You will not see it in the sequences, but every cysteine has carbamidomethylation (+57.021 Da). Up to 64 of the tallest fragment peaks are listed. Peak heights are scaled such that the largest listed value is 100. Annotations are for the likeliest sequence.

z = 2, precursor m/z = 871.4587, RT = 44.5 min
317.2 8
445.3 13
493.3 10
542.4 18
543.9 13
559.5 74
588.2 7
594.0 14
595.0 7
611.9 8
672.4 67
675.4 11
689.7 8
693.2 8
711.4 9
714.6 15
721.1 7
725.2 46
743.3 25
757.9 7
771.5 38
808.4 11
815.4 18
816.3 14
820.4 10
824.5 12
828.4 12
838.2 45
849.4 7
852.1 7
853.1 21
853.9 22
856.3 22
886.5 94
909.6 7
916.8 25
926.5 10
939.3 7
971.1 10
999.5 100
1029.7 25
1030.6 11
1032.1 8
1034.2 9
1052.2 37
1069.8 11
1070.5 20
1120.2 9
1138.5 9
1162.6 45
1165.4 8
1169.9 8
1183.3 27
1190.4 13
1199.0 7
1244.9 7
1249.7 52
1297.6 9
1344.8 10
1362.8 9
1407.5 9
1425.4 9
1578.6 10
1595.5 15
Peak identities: 317.2 is y3, 445.3 is y4, 559.5 is y5, 672.4 is y6, 771.5 is y7, 886.5 is y8, 999.5 is y9, 1162.6 is y10, 1249.7 is y11, 1362.8 is y12, 493.3 is b4, 743.3 is b6, 856.3 is b7, 1070.5 is b9, 1183.3 is b10, 1297.6 is b11, 1425.4 is b12, 1344.8 is y12-18, 725.2 is b6-18, 838.2 is b7-18, 1165.4 is b10-18, 828.4 is a7, 1578.6 is y14 or b14-17
Likeliest peptide: YSELSYIDVLNQGLK, confident, 99%
PTMs: none; Theoretical neutral mass: 1740.8934 Da; Precursor mass error: +5.4 ppm; Bonds covered: 10 of 14; Stretches of unproven order: Y1-E3, G13-K15

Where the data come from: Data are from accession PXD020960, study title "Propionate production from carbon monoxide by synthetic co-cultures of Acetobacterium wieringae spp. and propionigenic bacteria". Organisms in this study: Acetobacterium wieringae and Anaerotignum neopropionicum DSM 3847. Experimental condition: strain: Acetobacterium wieringae strain JM + Anaerotignum neopropionicum DSM 3847; material: cell pellet; treatment: carbon monoxide with 20 mM acetate; medium: basal medium with 1 mM formate, 0.1 g/L yeast extract, 20 mM acetate, CO/N2/CO2 (50:30:20) headspace; time: day 15; extract: SDS lysate, in-gel trypsin digest; fraction: gel slice 1. Digestion was done with trypsin. The peptide ions were fragmented by CID; the mass spectrometer was LTQ Orbitrap. MS2 resolution: low (0.5 m/z tolerance).